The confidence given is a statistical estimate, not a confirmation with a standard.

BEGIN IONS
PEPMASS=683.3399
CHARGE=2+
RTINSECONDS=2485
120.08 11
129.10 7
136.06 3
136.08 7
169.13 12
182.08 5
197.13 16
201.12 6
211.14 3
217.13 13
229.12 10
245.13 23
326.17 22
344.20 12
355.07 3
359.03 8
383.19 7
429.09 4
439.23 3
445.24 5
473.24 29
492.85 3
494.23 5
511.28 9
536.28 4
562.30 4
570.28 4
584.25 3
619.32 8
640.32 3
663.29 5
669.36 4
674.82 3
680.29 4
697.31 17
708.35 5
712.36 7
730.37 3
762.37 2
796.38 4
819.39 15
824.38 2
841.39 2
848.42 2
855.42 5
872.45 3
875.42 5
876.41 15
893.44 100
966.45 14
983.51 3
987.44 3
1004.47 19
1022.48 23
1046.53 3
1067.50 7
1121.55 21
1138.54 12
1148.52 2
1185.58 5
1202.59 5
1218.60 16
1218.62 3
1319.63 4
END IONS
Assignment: FPVEPVGEKSNY
Reliability: high
PTMs: none
Formula: C63H92N14O20
Precursor error: +2.9 ppm
Protein: Rho-associated protein kinase 2 (ROCK2, O75116)
Location: 1244-1255
Neutral mass: 1364.665 Da
Order not shown by the fragments: G7-E8, S10-N11
Fragment ions: 136.08: imm(Y); 169.13: internal PV-CO; 182.08: y1; 197.13: internal PV; 201.12: internal VE-CO; 217.13: a2; 229.12: internal VE; 245.13: b2; 326.17: internal PVE; 344.20: b3; 383.19: internal EPVG; 445.24: a4; 473.24: b4; 494.23: y4-NH3; 669.36: b6; 674.82: prec-NH3++; 680.29: y6-NH3; 697.31: y6; 796.38: y7; 855.42: b8; 875.42: y8-H2O; 876.41: y8-NH3; 893.44: y8; 983.51: b9; 1004.47: y9-H2O; 1022.48: y9; 1121.55: y10; 1218.60: y11

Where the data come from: Organism(s): Homo sapiens. The sample: strain: C1R.B*35:01; material: B-lymphoblastoid cells; genotype: transfected with HLA-B*35:01; treatment: uninfected; extract: HLA class I peptides immunopurified with W6/32 antibody; fraction: pool 5. Keep in mind that nobody digested this sample with a protease before measuring it. For these measurements the instrument was Q Exactive.